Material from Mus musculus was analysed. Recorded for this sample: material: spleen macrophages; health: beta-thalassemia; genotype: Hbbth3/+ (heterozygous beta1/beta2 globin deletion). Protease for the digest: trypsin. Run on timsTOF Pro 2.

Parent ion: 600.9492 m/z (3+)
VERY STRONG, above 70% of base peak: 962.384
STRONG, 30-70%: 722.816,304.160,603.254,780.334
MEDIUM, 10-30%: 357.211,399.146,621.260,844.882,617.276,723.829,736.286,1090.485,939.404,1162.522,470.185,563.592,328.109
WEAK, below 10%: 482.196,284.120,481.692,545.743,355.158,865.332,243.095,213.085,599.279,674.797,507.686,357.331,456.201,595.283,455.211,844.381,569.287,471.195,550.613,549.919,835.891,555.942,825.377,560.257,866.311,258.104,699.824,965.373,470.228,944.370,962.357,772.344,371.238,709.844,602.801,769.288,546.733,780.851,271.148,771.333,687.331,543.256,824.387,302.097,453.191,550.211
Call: IKDPDAAKPEDW[Oxidation]DER
Confidence: 75%
Ions assigned: 213.085: internal DP, 304.160: y2+, 355.158: internal PDAA, 357.211: b3+, 399.146: internal DPDA, 481.692: y7++, 482.196: y7++ 13C, 545.743: y8++, 569.287: b5+, 595.283: precursor-NH3+++, 603.254: y4-H2O+, 621.260: y4+, 722.816: y12++, 736.286: y5+, 771.333: y13-H2O++, 780.334: y13++, 844.381: y14++, 865.332: y6+, 944.370: y7-H2O+, 962.384: y7+, 1090.485: y8+